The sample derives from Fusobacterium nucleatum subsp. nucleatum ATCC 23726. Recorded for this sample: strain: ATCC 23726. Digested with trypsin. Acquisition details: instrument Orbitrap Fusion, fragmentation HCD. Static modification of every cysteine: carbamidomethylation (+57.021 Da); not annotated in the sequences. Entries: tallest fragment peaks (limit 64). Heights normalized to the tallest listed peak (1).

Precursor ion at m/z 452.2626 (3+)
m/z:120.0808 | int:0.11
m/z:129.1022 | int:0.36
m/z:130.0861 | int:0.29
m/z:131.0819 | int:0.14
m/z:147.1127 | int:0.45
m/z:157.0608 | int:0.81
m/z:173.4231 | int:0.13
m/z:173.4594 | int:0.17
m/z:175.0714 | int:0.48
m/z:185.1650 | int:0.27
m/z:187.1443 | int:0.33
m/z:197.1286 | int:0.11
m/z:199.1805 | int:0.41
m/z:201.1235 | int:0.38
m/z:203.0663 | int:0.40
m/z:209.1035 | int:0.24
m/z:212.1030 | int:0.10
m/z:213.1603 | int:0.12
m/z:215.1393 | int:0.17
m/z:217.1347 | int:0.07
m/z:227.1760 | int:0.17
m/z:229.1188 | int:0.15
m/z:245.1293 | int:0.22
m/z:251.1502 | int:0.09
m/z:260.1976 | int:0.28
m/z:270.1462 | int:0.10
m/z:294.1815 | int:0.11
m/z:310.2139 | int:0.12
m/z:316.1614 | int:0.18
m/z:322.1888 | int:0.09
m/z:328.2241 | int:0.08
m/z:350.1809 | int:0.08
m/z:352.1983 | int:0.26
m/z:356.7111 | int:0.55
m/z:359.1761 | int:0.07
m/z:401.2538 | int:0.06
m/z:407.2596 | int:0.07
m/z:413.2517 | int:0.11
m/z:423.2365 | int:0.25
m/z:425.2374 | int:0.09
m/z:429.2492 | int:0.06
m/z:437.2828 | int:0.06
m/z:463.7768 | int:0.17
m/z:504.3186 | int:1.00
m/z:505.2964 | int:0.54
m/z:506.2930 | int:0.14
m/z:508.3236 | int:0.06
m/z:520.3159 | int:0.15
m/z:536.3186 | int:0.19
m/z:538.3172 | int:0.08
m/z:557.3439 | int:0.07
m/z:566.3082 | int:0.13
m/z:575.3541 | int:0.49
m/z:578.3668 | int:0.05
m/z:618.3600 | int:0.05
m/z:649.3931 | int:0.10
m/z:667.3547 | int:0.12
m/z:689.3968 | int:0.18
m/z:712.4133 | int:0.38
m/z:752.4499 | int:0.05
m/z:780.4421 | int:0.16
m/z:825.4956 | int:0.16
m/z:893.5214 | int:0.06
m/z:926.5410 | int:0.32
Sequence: SDIITLHAPFIK [secure, 99%]
Mods: none
Backbone bonds with an ion: 10 of 11
Precursor neutral mass: 1353.766 Da
Residues whose order the peaks leave open: S1-D2
Fragment ions:
- 147.1127: y1 +K
- 260.1976: y2 +I
- 407.2596: y3 +F
- 504.3186: y4 +P
- 575.3541: y5 +A
- 712.4133: y6 +H
- 356.7111: y6^2
- 825.4956: y7 +L
- 413.2517: y7^2
- 926.5410: y8 +T
- 463.7768: y8^2
- 520.3159: y9^2 +I
- 203.0663: b2 +SD
- 129.1022: y1-H2O
- 130.0861: y1-NH3
- 175.0714: a2
- 187.1443: int IT-CO
- 197.1286: int IT-H2O
- 199.1805: int II-CO
- 201.1235: int DI-CO
- 209.1035: int HA
- 215.1393: int IT
- 217.1347: int PF-CO
- 227.1760: int II
- 229.1188: int DI
- 245.1293: int PF
- 251.1502: int LH
- 310.2139: int IIT-H2O
- 322.1888: int LHA
- 328.2241: int IIT
- 352.1983: int TLH
- 423.2365: int TLHA
- 429.2492: int APFI
- 120.0808: F immonium